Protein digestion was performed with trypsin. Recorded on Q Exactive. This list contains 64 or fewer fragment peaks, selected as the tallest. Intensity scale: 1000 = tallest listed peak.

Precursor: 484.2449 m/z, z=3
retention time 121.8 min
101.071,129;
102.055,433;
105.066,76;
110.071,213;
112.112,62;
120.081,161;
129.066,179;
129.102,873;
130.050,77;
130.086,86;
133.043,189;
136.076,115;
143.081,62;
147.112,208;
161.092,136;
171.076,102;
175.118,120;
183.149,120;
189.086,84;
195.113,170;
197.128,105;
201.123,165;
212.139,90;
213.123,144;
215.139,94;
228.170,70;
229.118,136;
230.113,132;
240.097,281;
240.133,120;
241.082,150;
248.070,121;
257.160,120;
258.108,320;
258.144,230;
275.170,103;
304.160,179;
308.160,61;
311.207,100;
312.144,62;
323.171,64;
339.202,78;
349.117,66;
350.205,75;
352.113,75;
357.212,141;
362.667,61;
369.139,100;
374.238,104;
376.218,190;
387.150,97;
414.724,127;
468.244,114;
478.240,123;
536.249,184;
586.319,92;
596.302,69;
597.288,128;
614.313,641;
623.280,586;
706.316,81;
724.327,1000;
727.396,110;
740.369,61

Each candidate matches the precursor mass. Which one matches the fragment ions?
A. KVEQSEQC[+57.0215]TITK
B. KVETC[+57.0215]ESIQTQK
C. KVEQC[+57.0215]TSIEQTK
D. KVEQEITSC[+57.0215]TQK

D = KVEQEITSC[+57.0215]TQK.

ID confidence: almost certain, 99%
Peak assignments: 101.071 [imm. Q] | 102.055 [imm. E] | 129.102 [y1-H2O] | 130.086 [y1-NH3] | 133.043 [imm. C(cam)] | 147.112 [y1] | 161.092 [int. TS-CO] | 171.076 [int. TS-H2O] | 189.086 [int. TS] | 197.128 [int. IT-H2O] | 201.123 [int. VE-CO] | 215.139 [int. IT] | 228.170 [b2] | 229.118 [int. VE] | 230.113 [int. TQ] | 240.097 [int. EQ-H2O] | 248.070 [int. SC[+57.0215]] | 257.160 [y2-H2O] | 258.108 [int. EQ] | 258.144 [y2-NH3] | 275.170 [y2] | 312.144 [y5++] | 339.202 [b3-H2O] | 349.117 [int. TSC[+57.0215]] | 357.212 [b3] | 362.667 [y6++] | 369.139 [int. EQE-H2O] | 376.218 [y3] | 387.150 [int. EQE] | 414.724 [b7++] | 468.244 [b4-NH3] | 478.240 [p-H2O+++] | 536.249 [y4] | 586.319 [a5] | 596.302 [b5-H2O] | 597.288 [b5-NH3] | 614.313 [b5] | 623.280 [y5] | 706.316 [y6-H2O] | 724.327 [y6] | 727.396 [b6]